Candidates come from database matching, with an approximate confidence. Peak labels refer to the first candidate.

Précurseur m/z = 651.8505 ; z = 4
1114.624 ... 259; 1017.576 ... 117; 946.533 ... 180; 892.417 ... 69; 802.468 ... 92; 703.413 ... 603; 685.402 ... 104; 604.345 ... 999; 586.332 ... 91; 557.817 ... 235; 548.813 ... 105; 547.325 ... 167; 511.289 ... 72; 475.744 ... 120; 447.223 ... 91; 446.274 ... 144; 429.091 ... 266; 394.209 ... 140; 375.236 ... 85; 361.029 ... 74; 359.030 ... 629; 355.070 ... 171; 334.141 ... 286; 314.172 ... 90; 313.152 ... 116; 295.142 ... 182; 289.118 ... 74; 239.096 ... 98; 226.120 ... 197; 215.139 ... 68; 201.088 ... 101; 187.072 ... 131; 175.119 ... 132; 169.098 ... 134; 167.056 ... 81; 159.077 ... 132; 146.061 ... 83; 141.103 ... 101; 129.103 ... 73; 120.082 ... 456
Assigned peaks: 604.345 -> y6 | 703.413 -> y7 | 120.082 -> imm. F | 334.141 -> b3 | 1114.624 -> y12 | 557.817 -> y12++ | 226.120 -> int. PAG | 946.533 -> y10 | 547.325 -> y5 | 446.274 -> y4 | 169.098 -> int. PA | 175.119 -> y1 | 159.077 -> a2 | 187.072 -> b2 | 1017.576 -> y11 | 313.152 -> int. PAGS | 548.813 -> y12-H2O++ | 685.402 -> y7-H2O | 141.103 -> int. PA-CO | 201.088 -> int. AE | 447.223 -> b4 | 586.332 -> y6-H2O | 314.172 -> int. LAE | 375.236 -> y3 | 511.289 -> int. PAGSVV | 892.417 -> b8 | 215.139 -> int. LT
Candidate: DAFIC(cam)LTAATLAELPAGSVVGTASLR
Reliability: 99%
Mods: carbamidomethylation on C5 | Molecular formula: C114H190N30O37S | Calculated monoisotopic mass: 2603.3629 Da | Mass error: +3.8 ppm | Matched intensity: 72% | Residues the ladder does not order: D1-A2, C5-A8, A9-L14, G17-V19, S24-L25

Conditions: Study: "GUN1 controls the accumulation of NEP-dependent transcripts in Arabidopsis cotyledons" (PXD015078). Sample from Arabidopsis thaliana. The sample: strain: Col-0; genotype: wild type; material: seedlings (cotyledons); treatment: none (no lincomycin); time: 6 days after sowing; extract: soluble protein fraction. Proteins were proteolysed with trypsin. Analysis was carried out on Q Exactive.